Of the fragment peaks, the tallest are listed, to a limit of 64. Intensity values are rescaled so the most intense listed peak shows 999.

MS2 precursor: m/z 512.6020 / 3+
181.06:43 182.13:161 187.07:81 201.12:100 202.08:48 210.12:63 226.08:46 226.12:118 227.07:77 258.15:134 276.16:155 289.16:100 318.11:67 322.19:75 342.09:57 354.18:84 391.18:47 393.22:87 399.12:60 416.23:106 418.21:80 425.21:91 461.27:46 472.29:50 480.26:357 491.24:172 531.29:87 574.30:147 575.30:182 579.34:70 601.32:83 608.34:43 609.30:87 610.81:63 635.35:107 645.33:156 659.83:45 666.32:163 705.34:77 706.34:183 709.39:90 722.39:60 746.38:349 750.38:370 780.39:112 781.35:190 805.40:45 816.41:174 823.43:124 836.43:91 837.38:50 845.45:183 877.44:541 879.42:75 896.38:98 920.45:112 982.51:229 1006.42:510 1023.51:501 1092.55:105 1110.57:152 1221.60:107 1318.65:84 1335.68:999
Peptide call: SLPQQHVTNIENR
Assignment confidence: near certain, 99%
Mods: none | Elemental formula: C64H106N22O22 | Source protein: Karyogamy protein KAR4 (KAR4, P25583) | Location: 58-70 | Species: Saccharomyces cerevisiae | Residues the ladder does not order: S1-L2, P3-Q4, N12-R13
Annotated peaks: 289.16 = y2, 418.21 = y3, 531.29 = y4, 645.33 = y5, 746.38 = y6, 845.45 = y7, 982.51 = y8, 1110.57 = y9, 1335.68 = y11, 201.12 = b2, 1092.55 = y9-H2O, 1221.60 = y10-NH3, 610.81 = y10-H2O^2+, 1318.65 = y11-NH3, 659.83 = y11-NH3^2+, 354.18 = internal PQQ, 491.24 = internal PQQH

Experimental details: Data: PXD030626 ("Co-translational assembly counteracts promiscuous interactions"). Source organism: Saccharomyces cerevisiae. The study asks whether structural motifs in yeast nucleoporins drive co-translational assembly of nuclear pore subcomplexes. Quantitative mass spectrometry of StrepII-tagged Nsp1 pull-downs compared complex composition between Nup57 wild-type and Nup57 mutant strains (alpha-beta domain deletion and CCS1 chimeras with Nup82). Sample conditions: material: affinity pull-down eluate. Protein cleavage by trypsin. Analysis was carried out on Orbitrap Fusion Lumos. The software merged each recognised isotope cluster into one peak at charge 1.